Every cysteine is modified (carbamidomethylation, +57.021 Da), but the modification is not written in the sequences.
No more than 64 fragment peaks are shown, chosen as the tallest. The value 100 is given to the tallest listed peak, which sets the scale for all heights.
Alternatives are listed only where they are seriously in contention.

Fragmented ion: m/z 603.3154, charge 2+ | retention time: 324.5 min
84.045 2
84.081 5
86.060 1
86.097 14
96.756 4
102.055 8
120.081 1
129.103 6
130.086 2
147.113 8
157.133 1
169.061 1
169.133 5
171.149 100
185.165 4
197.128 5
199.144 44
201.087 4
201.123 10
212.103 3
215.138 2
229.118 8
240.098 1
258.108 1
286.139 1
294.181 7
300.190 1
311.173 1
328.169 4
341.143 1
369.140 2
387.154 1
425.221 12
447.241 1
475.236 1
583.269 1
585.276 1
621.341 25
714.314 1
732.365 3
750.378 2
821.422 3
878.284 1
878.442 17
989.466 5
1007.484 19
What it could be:
1. VVEGAEPVMFK (99%)
Modifications: none
Backbone bonds with an ion: 8 of 10
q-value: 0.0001
Identified fragments:
  84.045 imm E-H2O
  84.081 imm K-NH3
  102.055 imm E
  120.081 imm F
  129.103 y1-H2O
  130.086 y1-NH3
  147.113 y1
  169.133 PV-CO internal
  171.149 a2
  197.128 PV internal
  199.144 b2
  201.087 AE internal
  201.123 VE-CO internal
  229.118 VE internal
  240.098 EGA-H2O internal
  258.108 EGA internal
  286.139 VEG internal
  294.181 y2
  300.190 a3
  311.173 y5(2+)
  328.169 PVM internal
  425.221 y3
  475.236 PVMF internal
  621.341 y5
  750.378 y6
  821.422 y7
  878.442 y8
  989.466 y9-H2O
  1007.484 y9

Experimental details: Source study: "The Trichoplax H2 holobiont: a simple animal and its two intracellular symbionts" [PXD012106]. The sample was prepared from Trichoplax sp. H2. Sample conditions: material: whole animals. Enzymatic digestion was performed using trypsin. Acquired on Q Exactive with HCD.